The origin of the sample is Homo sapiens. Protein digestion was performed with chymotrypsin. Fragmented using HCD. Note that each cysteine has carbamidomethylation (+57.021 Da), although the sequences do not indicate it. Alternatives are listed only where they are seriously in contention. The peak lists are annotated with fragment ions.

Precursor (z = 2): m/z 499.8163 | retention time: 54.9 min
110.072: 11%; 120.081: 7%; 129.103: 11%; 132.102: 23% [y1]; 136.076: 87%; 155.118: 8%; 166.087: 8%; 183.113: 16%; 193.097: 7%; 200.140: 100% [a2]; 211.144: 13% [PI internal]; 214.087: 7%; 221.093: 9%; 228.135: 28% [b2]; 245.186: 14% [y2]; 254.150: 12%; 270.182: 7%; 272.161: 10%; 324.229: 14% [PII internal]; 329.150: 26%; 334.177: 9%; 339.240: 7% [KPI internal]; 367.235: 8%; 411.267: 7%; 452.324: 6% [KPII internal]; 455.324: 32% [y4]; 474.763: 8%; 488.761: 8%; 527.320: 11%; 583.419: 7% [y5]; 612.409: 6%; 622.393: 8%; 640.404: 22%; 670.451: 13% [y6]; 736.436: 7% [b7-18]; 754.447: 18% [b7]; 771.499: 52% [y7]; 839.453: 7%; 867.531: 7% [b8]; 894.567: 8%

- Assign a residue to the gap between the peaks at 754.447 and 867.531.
  Between the peaks lies a gap of 113.084, matching leucine or isoleucine (L/I), for which the residue mass is 113.084.

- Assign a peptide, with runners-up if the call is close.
  NLTSKPIIL
Certainty: 0.99
Close rivals: none found

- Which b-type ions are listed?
  b2, b7 and b8.

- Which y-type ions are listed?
  y1, y2, y4, y5, y6 and y7.